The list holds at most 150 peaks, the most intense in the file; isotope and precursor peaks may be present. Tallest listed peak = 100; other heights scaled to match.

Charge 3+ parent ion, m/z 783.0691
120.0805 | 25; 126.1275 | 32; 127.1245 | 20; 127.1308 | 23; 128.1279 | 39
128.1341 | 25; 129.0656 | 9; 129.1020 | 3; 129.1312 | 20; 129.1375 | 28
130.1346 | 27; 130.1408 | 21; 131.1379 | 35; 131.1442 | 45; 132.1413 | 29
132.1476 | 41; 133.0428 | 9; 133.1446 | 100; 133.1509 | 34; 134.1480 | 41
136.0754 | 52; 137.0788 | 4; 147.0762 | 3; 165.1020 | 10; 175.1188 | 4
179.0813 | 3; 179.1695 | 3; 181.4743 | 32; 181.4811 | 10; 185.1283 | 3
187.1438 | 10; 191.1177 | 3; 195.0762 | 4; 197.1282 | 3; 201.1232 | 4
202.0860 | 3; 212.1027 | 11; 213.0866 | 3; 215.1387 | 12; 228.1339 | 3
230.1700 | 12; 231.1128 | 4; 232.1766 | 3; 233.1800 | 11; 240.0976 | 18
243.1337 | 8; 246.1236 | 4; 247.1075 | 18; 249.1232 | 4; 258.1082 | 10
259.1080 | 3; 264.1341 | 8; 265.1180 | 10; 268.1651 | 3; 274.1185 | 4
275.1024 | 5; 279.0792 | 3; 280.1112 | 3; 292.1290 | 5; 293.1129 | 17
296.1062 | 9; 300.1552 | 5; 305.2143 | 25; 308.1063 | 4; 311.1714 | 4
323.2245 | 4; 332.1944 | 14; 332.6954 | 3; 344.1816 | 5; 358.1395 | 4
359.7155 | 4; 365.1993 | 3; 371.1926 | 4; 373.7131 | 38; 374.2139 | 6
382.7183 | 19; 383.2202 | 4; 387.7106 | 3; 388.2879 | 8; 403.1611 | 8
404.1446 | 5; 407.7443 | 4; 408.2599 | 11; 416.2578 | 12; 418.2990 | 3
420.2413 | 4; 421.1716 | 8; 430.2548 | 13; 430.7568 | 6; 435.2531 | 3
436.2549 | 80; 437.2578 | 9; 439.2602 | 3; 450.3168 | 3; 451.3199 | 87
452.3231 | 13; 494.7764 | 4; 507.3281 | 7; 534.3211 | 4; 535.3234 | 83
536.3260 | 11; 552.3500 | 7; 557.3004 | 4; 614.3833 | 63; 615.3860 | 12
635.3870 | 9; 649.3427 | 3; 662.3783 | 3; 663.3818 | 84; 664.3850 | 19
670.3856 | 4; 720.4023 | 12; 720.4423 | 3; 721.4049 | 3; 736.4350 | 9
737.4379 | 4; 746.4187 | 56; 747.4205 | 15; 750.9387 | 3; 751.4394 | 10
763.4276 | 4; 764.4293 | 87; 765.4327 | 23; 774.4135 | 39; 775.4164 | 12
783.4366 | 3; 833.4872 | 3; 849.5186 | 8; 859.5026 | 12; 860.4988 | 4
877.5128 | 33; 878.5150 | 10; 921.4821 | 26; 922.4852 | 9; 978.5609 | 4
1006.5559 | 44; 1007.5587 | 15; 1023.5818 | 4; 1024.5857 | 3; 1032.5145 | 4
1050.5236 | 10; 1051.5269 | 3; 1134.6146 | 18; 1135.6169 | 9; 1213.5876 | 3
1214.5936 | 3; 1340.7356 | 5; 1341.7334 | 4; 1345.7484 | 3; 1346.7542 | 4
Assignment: [+304.2071]-MVQTLEQYEFC[+57.0215]YK[+304.2071], 99%
Mods: a TMTpro tag on the N-terminus, carbamidomethylation on C11 and a TMTpro tag on K13; Theoretical neutral mass: 2346.1885 Da; Matched intensity: 80%; Precursor neutral mass: 2346.185 Da; Specificity: one end was not made by the enzyme; Stretches of unproven order: none
Fragment annotation:
- 120.0805: immonium F
- 126.1275: reporter
- 127.1245: reporter
- 127.1308: reporter
- 128.1279: reporter
- 128.1341: reporter
- 129.1312: reporter
- 129.1375: reporter
- 130.1346: reporter
- 130.1408: reporter
- 131.1379: reporter
- 131.1442: reporter
- 132.1413: reporter
- 132.1476: reporter
- 133.0428: immonium C(cam)
- 133.1446: reporter
- 133.1509: reporter
- 134.1480: reporter
- 136.0754: immonium Y
- 137.0788: immonium Y isotope
- 187.1438: internal TL-CO
- 197.1282: internal TL-H2O
- 215.1387: internal TL
- 228.1339: internal VQ
- 240.0976: internal EQ-H2O
- 243.1337: internal LE
- 258.1082: internal EQ
- 264.1341: internal QY-CO
- 265.1180: internal YE-CO
- 275.1024: internal YE-H2O
- 280.1112: internal FC[+57.0215]-CO
- 292.1290: internal QY
- 293.1129: internal YE
- 305.2143: whole tag
- 308.1063: internal FC[+57.0215]
- 344.1816: internal TLE
- 371.1926: internal LEQ
- 387.7106: y3++
- 403.1611: internal EQY-H2O
- 408.2599: a1
- 421.1716: internal EQY
- 436.2549: b1
- 437.2578: b1 isotope
- 451.3199: y1
- 452.3231: y1 isotope
- 507.3281: a2
- 535.3234: b2
- 536.3260: b2 isotope
- 614.3833: y2
- 615.3860: y2 isotope
- 635.3870: a3
- 663.3818: b3
- 664.3850: b3 isotope
- 736.4350: a4
- 737.4379: a4 isotope
- 746.4187: b4-H2O
- 747.4205: b4-H2O isotope
- 764.4293: b4
- 765.4327: b4 isotope
- 774.4135: y3
- 775.4164: y3 isotope
- 849.5186: a5
- 859.5026: b5-H2O
- 860.4988: b5-H2O isotope
- 877.5128: b5
- 878.5150: b5 isotope
- 921.4821: y4
- 922.4852: y4 isotope
- 978.5609: a6
- 1006.5559: b6
- 1007.5587: b6 isotope
- 1032.5145: y5-H2O
- 1050.5236: y5
- 1051.5269: y5 isotope
- 1134.6146: b7
- 1135.6169: b7 isotope
- 1213.5876: y6
- 1214.5936: y6 isotope

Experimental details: The study's record names Homo sapiens and Mus musculus. Sample details: run type: fraction series; material: hippocampus; tmt channels: wild type and Crbn knockout mice (4 each); fraction: 14. Digested with trypsin. Recorded with HCD fragmentation (instrument: Orbitrap Eclipse).